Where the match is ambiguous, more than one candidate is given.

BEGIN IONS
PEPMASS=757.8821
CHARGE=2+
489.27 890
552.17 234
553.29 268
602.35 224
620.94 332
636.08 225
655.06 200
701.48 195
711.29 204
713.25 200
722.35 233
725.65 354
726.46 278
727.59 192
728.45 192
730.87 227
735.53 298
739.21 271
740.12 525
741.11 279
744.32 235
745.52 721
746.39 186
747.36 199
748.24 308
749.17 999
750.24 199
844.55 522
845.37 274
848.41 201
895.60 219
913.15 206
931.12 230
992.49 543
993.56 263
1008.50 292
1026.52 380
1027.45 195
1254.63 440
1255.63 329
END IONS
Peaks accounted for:
mz,ion
489.27,y5
602.35,y6
848.41,y8
992.49,y10
1254.63,y12
701.48,y13++
1026.52,b9
1008.50,b9-H2O
552.17,a5
749.17,parent-H2O++
993.56,y10 13C
1027.45,b9 13C
1255.63,y12 13C
Match: IM(ox)DFGSVFLPSASK
Match confidence: 99%
Mods: oxidation on M2 | Calculated monoisotopic mass: 1513.7487 Da | Share of listed intensity explained: 41% | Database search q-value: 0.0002 | Protein match: Ribonuclease (KP509_26G032900, A0A8T2RM75) | Protein positions: 476-489 | Species: Ceratopteris richardii | Precursor neutral mass: 1513.750 Da | Stretches of unproven order: D3-F4, G5-S6, V7-F8, P10-K14

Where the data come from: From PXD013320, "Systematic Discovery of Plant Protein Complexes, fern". Sample: Ceratopteris richardii. The sample: run type: fraction series; material: frond extract; extract: native extract, size exclusion chromatography. Digest: trypsin. The instrument used was Orbitrap Fusion. Fragment tolerance: 0.5 m/z.